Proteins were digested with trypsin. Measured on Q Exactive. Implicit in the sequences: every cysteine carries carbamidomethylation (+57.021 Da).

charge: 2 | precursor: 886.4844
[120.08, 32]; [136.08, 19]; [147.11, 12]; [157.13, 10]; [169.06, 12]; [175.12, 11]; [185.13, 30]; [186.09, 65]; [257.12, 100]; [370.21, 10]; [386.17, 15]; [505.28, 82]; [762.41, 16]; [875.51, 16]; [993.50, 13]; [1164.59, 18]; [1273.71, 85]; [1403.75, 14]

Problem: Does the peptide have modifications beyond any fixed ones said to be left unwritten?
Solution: Negative.

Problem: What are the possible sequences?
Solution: GQAIEPTSIISGLPFNK
Estimated probability: 99%
Also possible: none found

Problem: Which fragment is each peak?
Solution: immonium F = 120.08; y1+ = 147.11; internal AI-CO = 157.13; b2-NH3+ = 169.06; internal AI = 185.13; b2+ = 186.09; b3+ = 257.12; b4+ = 370.21; y4+ = 505.28; y7+ = 762.41; y12+ = 1273.71